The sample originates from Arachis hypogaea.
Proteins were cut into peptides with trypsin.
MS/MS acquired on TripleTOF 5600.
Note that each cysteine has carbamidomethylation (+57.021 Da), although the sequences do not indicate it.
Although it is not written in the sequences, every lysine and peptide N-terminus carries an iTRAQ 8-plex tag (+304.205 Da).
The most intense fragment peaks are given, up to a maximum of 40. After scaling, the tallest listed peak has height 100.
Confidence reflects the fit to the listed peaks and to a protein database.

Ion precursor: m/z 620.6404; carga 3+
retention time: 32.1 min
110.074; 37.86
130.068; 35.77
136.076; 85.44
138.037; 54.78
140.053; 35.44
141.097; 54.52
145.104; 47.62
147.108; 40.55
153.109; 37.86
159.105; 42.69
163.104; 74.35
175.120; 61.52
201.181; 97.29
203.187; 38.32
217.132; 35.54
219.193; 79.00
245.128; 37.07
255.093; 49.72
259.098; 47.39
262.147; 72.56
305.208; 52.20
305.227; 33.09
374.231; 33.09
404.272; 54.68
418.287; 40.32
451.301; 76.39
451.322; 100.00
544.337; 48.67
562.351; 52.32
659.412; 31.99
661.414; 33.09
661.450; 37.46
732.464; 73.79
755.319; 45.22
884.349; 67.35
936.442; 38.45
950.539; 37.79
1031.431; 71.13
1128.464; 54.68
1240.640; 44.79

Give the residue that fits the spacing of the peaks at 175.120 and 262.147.
That is a gap of 87.027, so it matches serine (S) (residue mass 87.032).

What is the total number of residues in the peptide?
14 residues.

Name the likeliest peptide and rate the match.
#1 VASVAPFEACFDSR (confident)

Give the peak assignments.
- 175.120: y1
- 245.128: y2-17
- 262.147: y2
- 544.337: b3-18
- 562.351: b3
- 661.414: b4
- 732.464: b5
- 755.319: y6
- 884.349: y7
- 1031.431: y8
- 1128.464: y9